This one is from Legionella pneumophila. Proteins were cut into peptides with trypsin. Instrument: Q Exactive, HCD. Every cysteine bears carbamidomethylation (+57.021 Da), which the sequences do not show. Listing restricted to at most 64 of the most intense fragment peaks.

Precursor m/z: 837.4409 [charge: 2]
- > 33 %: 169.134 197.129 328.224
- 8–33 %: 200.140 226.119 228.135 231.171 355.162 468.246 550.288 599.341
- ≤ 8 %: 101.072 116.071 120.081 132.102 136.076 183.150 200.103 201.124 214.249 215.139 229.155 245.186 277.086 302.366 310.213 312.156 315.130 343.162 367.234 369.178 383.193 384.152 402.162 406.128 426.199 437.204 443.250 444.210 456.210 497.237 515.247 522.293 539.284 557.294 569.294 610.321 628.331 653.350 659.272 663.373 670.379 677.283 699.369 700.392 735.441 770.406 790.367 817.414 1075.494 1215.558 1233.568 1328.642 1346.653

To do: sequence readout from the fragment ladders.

Precursor at m/z 837.4409 and 2+, hence neutral mass 1672.867 Da.

The y series is read from the C-terminus and starts from water plus a proton (19.018):
y1 132.102: +113.084 = L/I
y2 231.171: +99.069 = V
y3 328.224: +97.053 = P
From the final y ion to the whole peptide (MH+): 1345.65 = an open gap

b-ion ladder, read starting at the N-terminus, from a single proton (1.007):
b2 228.135: +227.128 = a mass that would fit A + R, or L/I + N, or Q + V
b3 343.162: +115.027 = D
b4 444.210: +101.048 = T
b5 557.294: +113.084 = L/I
b6 670.379: +113.085 = L/I
b7 817.414: +147.035 = M(+15.99)
b9 1075.494: +258.080 = a mass that would fit E + E
b11 1233.568: +158.074 = a mass that would fit A + S, or G + T
b12 1346.653: +113.085 = L/I
Spacing between the final b ion and MH+ minus water: 309.21 = an open gap

That gives <227.128>DTLLM[+15.9949]<258.080><158.074>LPVL; these steps do not settle the rest. Each L may be isoleucine.

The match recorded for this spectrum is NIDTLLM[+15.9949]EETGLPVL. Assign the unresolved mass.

The gap of 227.128 is NI, calculated 227.127.
The gap of 258.080 is EE, calculated 258.085.
The gap of 158.074 is TG, calculated 158.069.
The whole peptide comes to 1672.859 Da, against 1672.867 measured.

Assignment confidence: firm
Peak labels:
y3 328.22
a2 200.14
b2 228.14
y2 231.17
b11 1233.57
b5 557.29
b11-H2O 1215.56
b5-H2O 539.28
b4-H2O 426.20
b4 444.21
b6 670.38
y1 132.10
b7 817.41
b12 1346.65
y3-H2O 310.21
b3 343.16
internal M[+15.9949]EE 406.13
internal GLPV 367.23
b12-H2O 1328.64
internal IDTL 443.25
b9 1075.49
b6-NH3 653.35